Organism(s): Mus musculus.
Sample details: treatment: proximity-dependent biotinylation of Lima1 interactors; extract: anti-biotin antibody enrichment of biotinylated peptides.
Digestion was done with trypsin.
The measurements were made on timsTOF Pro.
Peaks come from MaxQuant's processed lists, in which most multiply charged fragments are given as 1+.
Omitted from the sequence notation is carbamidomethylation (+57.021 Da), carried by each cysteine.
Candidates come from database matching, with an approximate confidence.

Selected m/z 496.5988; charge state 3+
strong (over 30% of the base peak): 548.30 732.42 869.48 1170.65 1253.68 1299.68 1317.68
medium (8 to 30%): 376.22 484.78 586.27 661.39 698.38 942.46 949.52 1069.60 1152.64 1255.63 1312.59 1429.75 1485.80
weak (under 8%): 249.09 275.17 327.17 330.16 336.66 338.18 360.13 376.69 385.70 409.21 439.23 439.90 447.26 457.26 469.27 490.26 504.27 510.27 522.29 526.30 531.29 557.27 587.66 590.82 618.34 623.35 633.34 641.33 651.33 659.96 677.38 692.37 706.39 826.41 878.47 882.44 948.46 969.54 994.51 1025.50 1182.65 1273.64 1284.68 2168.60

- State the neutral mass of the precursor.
  It is 1486.775 Da, since (m/z − 1.00728) × 3 gives that value.

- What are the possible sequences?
  GLM(ox)TTVHAITATQK, confident

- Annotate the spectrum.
  y2 at 275.17, y3 at 376.22, y4 at 447.26, y5 at 548.30, y6 at 661.39, y7 at 732.42, y8 at 869.48, y9^2 at 484.78, y10 at 1069.60, y11 at 1170.65, y12 at 1317.68, y12^3 at 439.90, y10-H2O^2 at 526.30, y11-H2O at 1152.64, y12-CH4SO at 1253.68, y12-H2O at 1299.68, b7-CH4SO at 692.37, internal M(ox)T at 249.09, internal TVH at 338.18, internal TTVH at 439.23